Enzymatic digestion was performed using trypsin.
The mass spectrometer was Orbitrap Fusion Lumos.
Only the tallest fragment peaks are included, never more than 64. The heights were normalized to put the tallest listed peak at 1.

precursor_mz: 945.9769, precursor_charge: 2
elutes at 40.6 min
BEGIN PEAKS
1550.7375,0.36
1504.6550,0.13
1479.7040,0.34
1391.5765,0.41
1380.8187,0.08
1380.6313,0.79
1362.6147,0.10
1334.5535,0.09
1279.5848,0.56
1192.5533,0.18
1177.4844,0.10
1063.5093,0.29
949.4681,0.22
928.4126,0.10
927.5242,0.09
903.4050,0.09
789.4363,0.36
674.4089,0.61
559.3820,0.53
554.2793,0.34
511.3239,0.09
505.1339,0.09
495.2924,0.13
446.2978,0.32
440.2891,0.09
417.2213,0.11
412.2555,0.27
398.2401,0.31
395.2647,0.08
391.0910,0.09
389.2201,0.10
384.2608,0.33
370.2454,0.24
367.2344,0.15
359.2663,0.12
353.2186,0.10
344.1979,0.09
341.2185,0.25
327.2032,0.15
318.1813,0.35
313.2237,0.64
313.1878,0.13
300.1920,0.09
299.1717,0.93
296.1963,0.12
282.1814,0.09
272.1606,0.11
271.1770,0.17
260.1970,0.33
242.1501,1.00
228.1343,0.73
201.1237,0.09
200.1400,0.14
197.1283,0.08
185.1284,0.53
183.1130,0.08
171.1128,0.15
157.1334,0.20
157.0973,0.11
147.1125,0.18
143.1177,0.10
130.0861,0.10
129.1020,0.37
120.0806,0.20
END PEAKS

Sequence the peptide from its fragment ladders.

The precursor ion at m/z 945.9769 carries charge 2+, so its neutral mass is 1889.939 Da.

y series | from C-terminus | start H2O + H+ (19.018):
y1 147.1125: +128.0947 = K
y2 260.1970: +113.0845 = L/I
y3 359.2663: +99.0693 = V
y4 446.2978: +87.0315 = S
y5 559.3820: +113.0842 = L/I
y6 674.4089: +115.0269 = D
y7 789.4363: +115.0274 = a gap consistent with D
y8 949.4681: +160.0318 = C(+57.02)
y9 1063.5093: +114.0412 = N
y10 1192.5533: +129.0440 = E
y11 1279.5848: +87.0315 = S
y12 1380.6313: +101.0465 = T
y13 1479.7040: +99.0727 = V
y14 1550.7375: +71.0335 = A
Delta (MH+ - last y): 340.21 = an unread stretch

b series, reading in from the N-terminus, initial value a proton (1.007):
b2 185.1284: +184.1211 = possibly A + L/I
b3 242.1501: +57.0217 = G
b4 341.2185: +99.0684 = V
b5 412.2555: +71.0370 = A
b6 511.3239: +99.0684 = V

These steps get as far as {184.1211}GVAVTSENC(+57.02){115.0274}DLSVLK, leaving the gaps open. L stands for leucine or isoleucine, which have the same mass.

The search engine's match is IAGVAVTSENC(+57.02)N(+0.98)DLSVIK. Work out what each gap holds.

184.1211: IA, 184.121 by calculation
115.0274: N(+0.98), 115.027 by calculation
Total: 1889.940 Da calculated, 1889.939 Da from the precursor.

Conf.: 99%
Explained peaks:
129.1020 y1-H2O
130.0861 y1-NH3
143.1177 int VA-CO
147.1125 y1
157.0973 int GV
157.1334 a2
171.1128 int VA
183.1130 int VT-H2O
185.1284 b2
201.1237 int VT
228.1343 int AGV
242.1501 b3
260.1970 y2
272.1606 int AVT
282.1814 int LSV-H2O
299.1717 int AGVA
300.1920 int LSV
313.2237 a4
327.2032 int GVAV
341.2185 b4
359.2663 y3
384.2608 a5
391.0910 int C(+57.02)N(+0.98)D
412.2555 b5
446.2978 y4
505.1339 int NC(+57.02)N(+0.98)D
511.3239 b6
559.3820 y5
674.4089 y6
789.4363 y7
949.4681 y8
1063.5093 y9
1192.5533 y10
1279.5848 y11
1362.6147 y12-H2O
1380.6313 y12
1479.7040 y13
1550.7375 y14